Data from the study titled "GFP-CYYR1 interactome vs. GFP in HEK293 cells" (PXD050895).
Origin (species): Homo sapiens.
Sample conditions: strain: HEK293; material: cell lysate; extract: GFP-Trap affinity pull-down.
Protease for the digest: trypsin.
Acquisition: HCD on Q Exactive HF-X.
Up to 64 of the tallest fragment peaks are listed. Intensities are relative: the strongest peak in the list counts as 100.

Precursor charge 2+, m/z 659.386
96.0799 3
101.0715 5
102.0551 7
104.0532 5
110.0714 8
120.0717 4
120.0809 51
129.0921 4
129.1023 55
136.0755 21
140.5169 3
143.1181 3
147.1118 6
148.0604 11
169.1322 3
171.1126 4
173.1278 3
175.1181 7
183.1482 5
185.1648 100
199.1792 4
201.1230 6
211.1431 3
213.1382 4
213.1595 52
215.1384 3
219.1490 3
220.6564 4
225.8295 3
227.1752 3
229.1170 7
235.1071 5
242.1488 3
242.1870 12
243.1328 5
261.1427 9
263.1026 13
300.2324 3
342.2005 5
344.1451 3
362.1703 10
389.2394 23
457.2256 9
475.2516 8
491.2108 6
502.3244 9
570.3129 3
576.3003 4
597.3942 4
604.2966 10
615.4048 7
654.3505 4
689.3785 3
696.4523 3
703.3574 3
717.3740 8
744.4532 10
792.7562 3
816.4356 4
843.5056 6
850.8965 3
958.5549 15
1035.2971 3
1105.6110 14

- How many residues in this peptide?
  Residues: 11.

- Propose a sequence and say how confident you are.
  LVFDVELLKLE
How sure: 99%
Could also be: none in contention

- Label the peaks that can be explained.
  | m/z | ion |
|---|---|
| 148.06 | y(1) |
| 261.14 | y(2) |
| 389.24 | y(3) |
| 502.32 | y(4) |
| 615.40 | y(5) |
| 744.45 | y(6) |
| 843.51 | y(7) |
| 958.55 | y(8) |
| 1105.61 | y(9) |
| 213.16 | b(2) |
| 475.25 | b(4) |
| 703.36 | b(6) |
| 816.44 | b(7) |
| 243.13 | y(2)-H2O |
| 597.39 | y(5)-H2O |
| 185.16 | a(2) |
| 199.18 | internal-LL-CO |
| 201.12 | internal-VE-CO |
| 227.18 | internal-LL |
| 229.12 | internal-VE |
| 235.11 | internal-FD-CO |
| 242.19 | internal-LK |
| 263.10 | internal-FD |
| 342.20 | internal-VEL |
| 344.15 | internal-DVE |
| 362.17 | internal-VFD |
| 457.23 | internal-DVEL |
| 491.21 | internal-FDVE |
| 102.06 | imm. E |
| 120.08 | imm. F |

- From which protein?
  Peptidyl-prolyl cis-trans isomerase FKBP1A (FKBP1A, P62942), residues 98 to 108; number of other genes with the same peptide: 1.

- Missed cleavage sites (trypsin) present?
  Uncut after K9; total 1.

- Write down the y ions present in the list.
  y1, y2, y3, y4, y5, y6, y7, y8 and y9.